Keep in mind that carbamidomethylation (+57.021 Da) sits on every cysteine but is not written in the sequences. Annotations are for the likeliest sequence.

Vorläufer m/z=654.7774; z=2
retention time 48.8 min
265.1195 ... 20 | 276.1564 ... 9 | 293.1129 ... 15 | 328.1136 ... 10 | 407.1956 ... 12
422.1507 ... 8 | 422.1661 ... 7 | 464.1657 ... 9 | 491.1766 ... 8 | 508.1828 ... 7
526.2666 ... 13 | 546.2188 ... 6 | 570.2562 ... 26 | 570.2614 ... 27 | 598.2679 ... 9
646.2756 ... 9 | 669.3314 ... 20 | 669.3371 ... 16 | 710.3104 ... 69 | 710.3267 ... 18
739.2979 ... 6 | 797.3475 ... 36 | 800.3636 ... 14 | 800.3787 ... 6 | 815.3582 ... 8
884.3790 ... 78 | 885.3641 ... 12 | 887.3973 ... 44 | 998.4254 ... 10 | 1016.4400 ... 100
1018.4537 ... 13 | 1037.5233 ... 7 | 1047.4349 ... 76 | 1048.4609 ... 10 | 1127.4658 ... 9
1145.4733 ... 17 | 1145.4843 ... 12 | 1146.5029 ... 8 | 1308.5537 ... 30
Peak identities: [(276.1564, "y2"), (407.1956, "y3"), (570.2614, "y4"), (669.3314, "y5"), (800.3636, "y6"), (887.3973, "y7"), (1016.4400, "y8"), (1145.4843, "y9"), (293.1129, "b2"), (422.1507, "b3"), (739.2979, "b6"), (998.4254, "y8-H2O"), (1127.4658, "y9-H2O"), (491.1766, "b4-H2O"), (265.1195, "a2"), (1308.5537, "parent")]
Proposed sequence: YEESMVYMEK (prob. 0.99)
Calculated monoisotopic mass: 1307.5414 Da
Mass error: -0.9 ppm
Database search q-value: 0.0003
Precursor neutral mass: 1307.540 Da

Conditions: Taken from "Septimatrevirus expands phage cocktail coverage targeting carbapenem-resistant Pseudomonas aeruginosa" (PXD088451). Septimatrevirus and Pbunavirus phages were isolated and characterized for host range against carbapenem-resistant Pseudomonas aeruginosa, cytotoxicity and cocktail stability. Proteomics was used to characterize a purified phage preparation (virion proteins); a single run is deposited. The enzyme used for digestion was trypsin. The mass spectrometer was timsTOF HT.